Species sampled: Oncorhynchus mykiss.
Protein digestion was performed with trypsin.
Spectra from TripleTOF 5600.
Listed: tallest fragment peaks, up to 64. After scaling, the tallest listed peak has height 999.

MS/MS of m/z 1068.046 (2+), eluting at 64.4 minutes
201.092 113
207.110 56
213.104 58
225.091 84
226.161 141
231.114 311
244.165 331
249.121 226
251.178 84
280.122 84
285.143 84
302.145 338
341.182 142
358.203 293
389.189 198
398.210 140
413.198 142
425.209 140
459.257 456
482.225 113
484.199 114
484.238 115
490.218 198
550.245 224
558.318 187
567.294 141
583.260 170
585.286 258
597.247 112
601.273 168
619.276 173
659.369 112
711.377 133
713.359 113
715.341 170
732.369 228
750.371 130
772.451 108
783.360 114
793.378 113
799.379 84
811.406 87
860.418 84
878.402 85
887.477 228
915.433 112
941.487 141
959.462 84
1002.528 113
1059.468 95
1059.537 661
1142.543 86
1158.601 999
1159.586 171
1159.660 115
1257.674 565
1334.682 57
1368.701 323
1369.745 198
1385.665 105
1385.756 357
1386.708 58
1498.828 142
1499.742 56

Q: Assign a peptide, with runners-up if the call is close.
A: FTAETSIQVVGDDLTVTNPK
How sure: 99%

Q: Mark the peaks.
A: 244.165 y2, 358.203 y3, 459.257 y4, 558.318 y5, 659.369 y6, 772.451 y7, 887.477 y8, 1002.528 y9, 1059.537 y10, 1158.601 y11, 1257.674 y12, 1498.828 y14, 249.121 b2, 550.245 b5, 750.371 b7, 341.182 y3-17, 1368.701 y13-17, 231.114 b2-18, 302.145 b3-18, 619.276 b6-18, 732.369 b7-18, 860.418 b8-18